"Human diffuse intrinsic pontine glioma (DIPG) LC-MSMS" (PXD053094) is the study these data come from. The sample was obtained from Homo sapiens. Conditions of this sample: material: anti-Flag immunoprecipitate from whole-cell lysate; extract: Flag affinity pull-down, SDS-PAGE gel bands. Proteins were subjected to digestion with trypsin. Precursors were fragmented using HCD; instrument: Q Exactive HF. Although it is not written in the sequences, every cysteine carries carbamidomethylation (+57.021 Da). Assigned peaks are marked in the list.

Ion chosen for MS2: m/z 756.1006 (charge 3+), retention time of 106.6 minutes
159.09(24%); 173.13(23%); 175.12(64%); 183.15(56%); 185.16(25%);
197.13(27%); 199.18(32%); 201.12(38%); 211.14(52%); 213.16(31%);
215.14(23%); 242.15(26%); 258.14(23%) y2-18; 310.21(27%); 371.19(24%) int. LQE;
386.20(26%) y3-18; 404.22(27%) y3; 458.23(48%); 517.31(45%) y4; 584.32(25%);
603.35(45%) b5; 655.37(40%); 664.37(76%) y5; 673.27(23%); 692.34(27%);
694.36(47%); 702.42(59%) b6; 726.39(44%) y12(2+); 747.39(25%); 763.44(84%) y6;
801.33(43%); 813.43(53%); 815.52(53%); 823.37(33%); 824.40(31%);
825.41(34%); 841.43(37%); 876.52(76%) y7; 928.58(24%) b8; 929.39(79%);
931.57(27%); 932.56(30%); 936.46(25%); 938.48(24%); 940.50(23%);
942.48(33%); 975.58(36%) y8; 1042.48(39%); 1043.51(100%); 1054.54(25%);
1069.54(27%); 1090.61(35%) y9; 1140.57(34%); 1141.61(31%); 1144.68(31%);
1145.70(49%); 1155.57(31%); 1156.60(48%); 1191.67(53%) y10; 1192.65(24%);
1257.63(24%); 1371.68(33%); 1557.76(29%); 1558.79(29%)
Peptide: FKDVLVLLM[Oxidation]TDVLVFLQEK [secure]
Monoisotopic mass: 2265.2694 Da | Share of listed intensity explained: 28% | Bond coverage: 12 of 18 | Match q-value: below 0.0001 | From protein: Rho guanine nucleotide exchange factor 2 (ARHGEF2, Q92974) | Residues: 488-506 | Taxon: Homo sapiens